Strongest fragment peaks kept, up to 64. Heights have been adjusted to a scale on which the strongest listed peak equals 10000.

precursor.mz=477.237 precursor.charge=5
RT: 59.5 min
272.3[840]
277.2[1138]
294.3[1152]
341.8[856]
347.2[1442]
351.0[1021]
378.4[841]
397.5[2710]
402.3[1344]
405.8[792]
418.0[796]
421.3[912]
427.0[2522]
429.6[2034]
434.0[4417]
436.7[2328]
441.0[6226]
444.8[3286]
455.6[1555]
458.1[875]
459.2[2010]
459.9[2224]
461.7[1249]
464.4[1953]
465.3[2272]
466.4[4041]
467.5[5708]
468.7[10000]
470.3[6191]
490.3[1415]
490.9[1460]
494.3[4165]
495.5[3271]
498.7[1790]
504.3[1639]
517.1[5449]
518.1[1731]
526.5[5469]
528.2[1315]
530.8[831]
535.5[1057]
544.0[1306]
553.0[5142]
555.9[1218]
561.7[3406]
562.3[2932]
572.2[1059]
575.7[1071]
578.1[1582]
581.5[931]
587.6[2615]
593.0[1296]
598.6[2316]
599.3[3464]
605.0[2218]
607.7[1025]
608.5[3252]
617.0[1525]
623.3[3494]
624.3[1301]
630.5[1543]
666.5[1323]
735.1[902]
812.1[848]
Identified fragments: y3 +ATR = 347.2 | y4 +F = 494.3 | y5 +E = 623.3 | y10²⁺ = 553.0 | y11²⁺ +Q = 617.0 | y12²⁺ +V = 666.5 | y12³⁺ = 444.8 | y13²⁺ +H = 735.1 | y15³⁺ +TI = 561.7 | b9²⁺ = 526.5 | b15²⁺ = 812.1 | y11-H2O³⁺ = 405.8 | y5 isotope = 624.3
Shortlist:
- HKGTFETIHVQDATGHEFATR: confident, 99%
PTMs: none | Calculated monoisotopic mass: 2381.1513 Da

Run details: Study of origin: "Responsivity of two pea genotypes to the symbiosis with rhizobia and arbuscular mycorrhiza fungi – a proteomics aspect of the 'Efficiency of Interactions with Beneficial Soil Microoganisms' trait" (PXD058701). organism=Lathyrus oleraceus. The study compares root proteome responses of a highly symbiotically responsive pea genotype (k-8274) and a low-responsive genotype (k-3358) grown in non-sterile soil. Plants were left uninoculated, given mineral nitrogen, inoculated with rhizobia, or co-inoculated with rhizobia and arbuscular mycorrhizal fungi, and roots were harvested after four weeks. This deposit holds only a subset of runs (control and rhizobia plus AMF). Sample conditions: strain: k-3358 (low responsive); material: root; treatment: non-inoculated control; time: 4 weeks growth; medium: non-sterile soil. The sample was digested using trypsin. Instrument = LTQ Orbitrap; fragmentation = CID. The fragment scans are low resolution (about ±0.5 m/z).